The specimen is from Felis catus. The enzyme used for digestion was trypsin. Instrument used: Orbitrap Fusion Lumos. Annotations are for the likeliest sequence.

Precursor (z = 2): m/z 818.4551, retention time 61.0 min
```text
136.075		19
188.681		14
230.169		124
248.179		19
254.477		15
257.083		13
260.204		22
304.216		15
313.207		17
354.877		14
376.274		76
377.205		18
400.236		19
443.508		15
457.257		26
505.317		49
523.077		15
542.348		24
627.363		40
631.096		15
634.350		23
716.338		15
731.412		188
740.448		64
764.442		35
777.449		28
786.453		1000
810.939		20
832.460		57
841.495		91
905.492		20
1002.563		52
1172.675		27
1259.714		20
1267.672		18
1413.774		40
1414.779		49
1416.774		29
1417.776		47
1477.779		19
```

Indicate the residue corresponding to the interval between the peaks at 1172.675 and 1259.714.
The gap amounts to 87.039; the matching residue is serine (S) at residue mass 87.032.

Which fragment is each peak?
y1 +K(+229.16) = 376.27, y2 +E = 505.32, y4 +PE = 731.41, y5 +T = 832.46, y9 = 1172.68, y10 +S = 1259.71, b1 +(+229.16)-M(+15.99) = 377.21, b4 +SGL = 634.35, b7 +GLT = 905.49, b2-CH4SO = 400.24, b3-CH4SO = 457.26, b5-CH4SO = 627.36, b6-CH4SO = 740.45, b7-CH4SO = 841.50, precursor-CH4SO(2+) = 786.45, intact tag = 230.17

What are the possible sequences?
#1 (+229.16)-M(+15.99)SGLGLTPEEK(+229.16) (prob. 99%)